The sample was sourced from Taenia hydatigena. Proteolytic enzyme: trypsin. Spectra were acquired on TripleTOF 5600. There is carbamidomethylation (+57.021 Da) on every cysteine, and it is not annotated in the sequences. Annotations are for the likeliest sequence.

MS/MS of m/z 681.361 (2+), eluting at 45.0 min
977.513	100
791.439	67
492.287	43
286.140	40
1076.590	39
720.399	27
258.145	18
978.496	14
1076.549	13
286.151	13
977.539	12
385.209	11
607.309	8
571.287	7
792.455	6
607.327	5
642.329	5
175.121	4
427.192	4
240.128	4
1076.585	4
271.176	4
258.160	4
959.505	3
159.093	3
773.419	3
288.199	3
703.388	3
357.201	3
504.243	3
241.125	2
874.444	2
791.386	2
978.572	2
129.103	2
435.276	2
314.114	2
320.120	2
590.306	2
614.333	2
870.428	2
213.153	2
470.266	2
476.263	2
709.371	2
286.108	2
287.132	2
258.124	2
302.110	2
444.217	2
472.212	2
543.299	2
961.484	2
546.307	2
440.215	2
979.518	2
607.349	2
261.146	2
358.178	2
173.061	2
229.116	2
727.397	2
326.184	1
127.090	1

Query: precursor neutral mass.
1360.707 Da, calculated as (m/z − 1.00728) × 2.

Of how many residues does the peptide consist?
12 residues.

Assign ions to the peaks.
175.121 y1 +R | 288.199 y2 +L | 435.276 y3 +F | 492.287 y4 +G | 607.327 y5 +D | 720.399 y6 +L | 791.439 y7 +A | 977.513 y8 +W | 1076.590 y9 +V | 286.140 b3 +DGI | 385.209 b4 +V | 571.287 b5 +W | 642.329 b6 +A | 870.428 b8 +LD | 271.176 y2-17 | 703.388 y6-17 | 773.419 y7-18 | 959.505 y8-18 | 258.145 a3 | 614.333 a6 | 229.116 int(LD) | 258.124 int(WA) | 159.093 imm W

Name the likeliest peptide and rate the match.
DGIVWALDGFLR
Estimated confidence: 99%
Other possibilities: nothing close

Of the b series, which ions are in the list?
b3, b4, b5, b6 and b8.

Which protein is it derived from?
FAS1 domain-containing protein (TASK_LOCUS318, A0A0R3VSY9, Taenia asiatica), residues 690 to 701.

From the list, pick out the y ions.
y1, y2, y3, y4, y5, y6, y7, y8 and y9.

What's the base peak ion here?
You are looking at y8 at m/z 977.513, which corresponds to the last 8 residues (WALDGFLR), charge 1+.